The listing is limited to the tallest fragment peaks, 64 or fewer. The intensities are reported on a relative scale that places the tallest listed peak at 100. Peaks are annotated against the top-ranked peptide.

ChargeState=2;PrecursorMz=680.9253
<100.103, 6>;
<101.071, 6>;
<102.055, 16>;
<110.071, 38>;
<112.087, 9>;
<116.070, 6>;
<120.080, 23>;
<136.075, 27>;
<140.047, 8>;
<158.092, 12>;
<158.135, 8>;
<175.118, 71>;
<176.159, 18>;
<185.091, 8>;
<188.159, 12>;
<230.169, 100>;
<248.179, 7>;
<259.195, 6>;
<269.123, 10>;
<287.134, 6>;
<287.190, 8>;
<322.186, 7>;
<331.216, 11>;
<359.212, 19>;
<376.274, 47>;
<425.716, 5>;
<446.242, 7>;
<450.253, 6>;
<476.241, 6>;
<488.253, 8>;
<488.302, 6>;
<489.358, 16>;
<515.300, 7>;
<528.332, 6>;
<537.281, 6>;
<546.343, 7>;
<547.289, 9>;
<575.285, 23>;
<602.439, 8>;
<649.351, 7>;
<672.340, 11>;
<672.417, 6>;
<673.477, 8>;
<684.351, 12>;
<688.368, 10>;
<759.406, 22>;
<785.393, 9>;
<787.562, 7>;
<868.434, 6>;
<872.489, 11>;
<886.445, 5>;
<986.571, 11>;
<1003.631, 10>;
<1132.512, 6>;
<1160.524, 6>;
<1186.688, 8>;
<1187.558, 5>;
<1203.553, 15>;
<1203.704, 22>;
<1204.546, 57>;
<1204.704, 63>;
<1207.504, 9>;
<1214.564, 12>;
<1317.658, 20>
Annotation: 102.055: immonium E | 230.169: tag ion | 331.216: a1 | 359.212: b1 | 376.274: y1 | 446.242: b2 | 489.358: y2 | 547.289: a3 | 575.285: b3 | 602.439: y3 | 672.417: parent-NH3++ | 673.477: y4 | 688.368: b4 | 759.406: b5 | 872.489: b6
Best candidate: (+229.16)-ESELAIIK(+229.16) (99%)
Modifications: a TMT 6/10/11-plex tag on the N-terminus and a TMT 6/10/11-plex tag on K8
Chemical formula: C56[13C]8H111N11[15N]2O18
Theoretical neutral mass: 1359.8379 Da
Precursor error: -1.4 ppm
Share of listed intensity explained: 33%
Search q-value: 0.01
Organism: Nematostella vectensis
Neutral mass: 1359.836 Da
Order not fixed by the main ion series: none

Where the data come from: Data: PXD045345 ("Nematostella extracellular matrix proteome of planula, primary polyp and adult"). Derived from Nematostella vectensis. The sample: material: decellularized mesoglea (extracellular matrix). Enzyme: trypsin. Spectra were acquired on Q Exactive.